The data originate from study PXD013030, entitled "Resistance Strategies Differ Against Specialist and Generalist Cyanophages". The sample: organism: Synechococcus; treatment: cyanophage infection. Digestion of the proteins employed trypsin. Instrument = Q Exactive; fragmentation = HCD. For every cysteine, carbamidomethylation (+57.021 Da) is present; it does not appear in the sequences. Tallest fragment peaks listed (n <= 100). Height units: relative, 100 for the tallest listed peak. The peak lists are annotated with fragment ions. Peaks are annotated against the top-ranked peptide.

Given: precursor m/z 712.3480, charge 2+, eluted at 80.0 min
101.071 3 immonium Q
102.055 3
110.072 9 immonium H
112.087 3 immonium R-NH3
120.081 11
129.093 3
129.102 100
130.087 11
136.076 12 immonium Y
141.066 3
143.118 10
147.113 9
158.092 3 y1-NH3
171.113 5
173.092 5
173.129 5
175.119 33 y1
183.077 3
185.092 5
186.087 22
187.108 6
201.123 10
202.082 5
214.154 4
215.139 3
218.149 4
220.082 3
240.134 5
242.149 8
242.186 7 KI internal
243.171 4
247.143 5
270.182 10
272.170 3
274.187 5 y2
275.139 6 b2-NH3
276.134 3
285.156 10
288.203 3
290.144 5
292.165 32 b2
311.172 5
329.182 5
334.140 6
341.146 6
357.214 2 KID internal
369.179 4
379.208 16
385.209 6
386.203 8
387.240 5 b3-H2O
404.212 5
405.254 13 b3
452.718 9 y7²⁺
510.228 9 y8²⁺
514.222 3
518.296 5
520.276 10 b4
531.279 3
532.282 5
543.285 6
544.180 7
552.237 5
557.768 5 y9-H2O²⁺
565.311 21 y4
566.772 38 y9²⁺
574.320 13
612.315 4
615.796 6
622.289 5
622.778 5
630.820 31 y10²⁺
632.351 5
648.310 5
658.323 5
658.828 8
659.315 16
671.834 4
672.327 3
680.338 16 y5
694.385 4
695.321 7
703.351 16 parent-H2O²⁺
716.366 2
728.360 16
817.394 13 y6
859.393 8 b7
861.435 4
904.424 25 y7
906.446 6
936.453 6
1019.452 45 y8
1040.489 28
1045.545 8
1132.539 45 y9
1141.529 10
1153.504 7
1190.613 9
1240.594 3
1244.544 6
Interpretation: YKIDSHDYQVR (high, 90%)
Chemical formula: C63H94N18O20; Monoisotopic mass: 1422.6892 Da; Cleavages seen: 9 of 10; Neutral mass: 1422.681 Da; Order not shown by the fragments: Y8-Q9